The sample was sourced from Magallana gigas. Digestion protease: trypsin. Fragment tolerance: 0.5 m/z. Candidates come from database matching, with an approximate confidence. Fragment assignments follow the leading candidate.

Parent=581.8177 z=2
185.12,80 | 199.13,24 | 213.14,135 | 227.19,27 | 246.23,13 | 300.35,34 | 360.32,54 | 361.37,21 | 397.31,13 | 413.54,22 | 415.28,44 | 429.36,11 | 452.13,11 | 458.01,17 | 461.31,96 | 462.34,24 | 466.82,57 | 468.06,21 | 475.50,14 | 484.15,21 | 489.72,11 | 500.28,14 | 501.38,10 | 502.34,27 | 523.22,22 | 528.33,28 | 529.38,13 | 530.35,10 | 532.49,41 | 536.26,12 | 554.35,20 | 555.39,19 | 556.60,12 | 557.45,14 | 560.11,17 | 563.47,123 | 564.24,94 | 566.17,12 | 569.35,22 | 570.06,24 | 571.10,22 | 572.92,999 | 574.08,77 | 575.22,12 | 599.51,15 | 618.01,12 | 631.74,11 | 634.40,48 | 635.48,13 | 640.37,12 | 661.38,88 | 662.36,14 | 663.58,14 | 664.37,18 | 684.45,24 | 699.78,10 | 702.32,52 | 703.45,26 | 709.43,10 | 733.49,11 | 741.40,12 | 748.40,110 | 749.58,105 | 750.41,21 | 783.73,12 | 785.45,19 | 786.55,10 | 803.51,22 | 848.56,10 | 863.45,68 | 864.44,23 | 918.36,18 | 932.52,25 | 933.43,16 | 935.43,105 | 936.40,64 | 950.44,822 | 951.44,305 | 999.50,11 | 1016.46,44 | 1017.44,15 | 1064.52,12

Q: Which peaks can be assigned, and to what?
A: 360.32: y3+ +NVK, 461.31: y4+ +T, 661.38: y6+ +SL, 748.40: y7+ +S, 863.45: y8+ +D, 950.44: y9+ +S, 532.49: y10++ +L, 213.14: b2+ +VL, 415.28: b4+ +SD, 502.34: b5+ +S, 702.32: b7+ +SL, 803.51: b8+ +T, 1016.46: b10+ +NV, 932.52: y9-H2O+, 484.15: b5-H2O+, 684.45: b7-H2O+, 185.12: a2+, 572.92: prec-H2O++, 462.34: y4+ 13C, 662.36: y6+ 13C, 703.45: b7+ 13C, 864.44: y8+ 13C, 951.44: y9+ 13C, 1017.44: b10+ 13C

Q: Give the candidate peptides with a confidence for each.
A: VLSDSSLTNVK
Assignment confidence: confident, 99%

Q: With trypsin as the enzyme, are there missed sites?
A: None were missed.

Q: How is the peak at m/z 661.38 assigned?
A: At m/z 661.38: y6+, corresponding to the last 6 residues (SLTNVK), charge 1+.

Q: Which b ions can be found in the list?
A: b2, b4, b5, b7, b8 and b10.